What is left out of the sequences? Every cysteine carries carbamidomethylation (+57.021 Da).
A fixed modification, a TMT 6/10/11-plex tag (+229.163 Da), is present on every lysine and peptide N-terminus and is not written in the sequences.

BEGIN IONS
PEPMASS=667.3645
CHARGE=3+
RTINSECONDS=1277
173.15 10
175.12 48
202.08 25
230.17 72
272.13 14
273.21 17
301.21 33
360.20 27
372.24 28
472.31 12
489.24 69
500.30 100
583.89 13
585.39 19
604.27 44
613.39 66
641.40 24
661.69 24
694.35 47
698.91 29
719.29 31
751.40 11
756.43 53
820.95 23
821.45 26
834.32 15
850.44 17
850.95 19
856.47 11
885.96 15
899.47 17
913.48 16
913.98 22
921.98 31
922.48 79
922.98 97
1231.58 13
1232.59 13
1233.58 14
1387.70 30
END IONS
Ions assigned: 175.12 [y1 +R]; 360.20 [y3 +AN]; 489.24 [y4 +E]; 604.27 [y5 +D]; 719.29 [y6 +D]; 834.32 [y7 +D]; 1387.70 [y10 +PVK]; 694.35 [y10++]; 850.44 [y13++ +AQI]; 301.21 [b1 +A]; 372.24 [b2 +A]; 500.30 [b3 +Q]; 613.39 [b4 +I]; 583.89 [b7++ +PVK]; 641.40 [b8++ +D]; 698.91 [b9++ +D]; 756.43 [b10++ +D]; 820.95 [b11++ +E]; 856.47 [b12++ +A]; 913.48 [b13++ +N]; 272.13 [y2-NH3]; 273.21 [a1]; 472.31 [a3]; 585.39 [a4]; 661.69 [parent-NH3+++]; 899.47 [internal-PVKDDD]; 230.17 [cleaved tag]; 821.45 [b11++ isotope]; 850.95 [y13++ isotope]; 913.98 [b13++ isotope]
Candidate: AAQIPVKDDDEANR (confidence 0.99)
Modified residues: only the fixed ones | Bond coverage: 11 of 13 | From protein: Malate synthase (aceB, A0AAD0YVL5) | Precursor neutral mass: 1999.072 Da | Termini: one end was not made by the enzyme | Order not fixed by the main ion series: P5-K7

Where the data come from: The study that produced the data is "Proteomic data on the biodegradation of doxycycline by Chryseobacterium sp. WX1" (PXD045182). Sample source (organism): Chryseobacterium sp. P567. Proteins were digested with trypsin. Measured on Orbitrap Exploris 480 (HCD).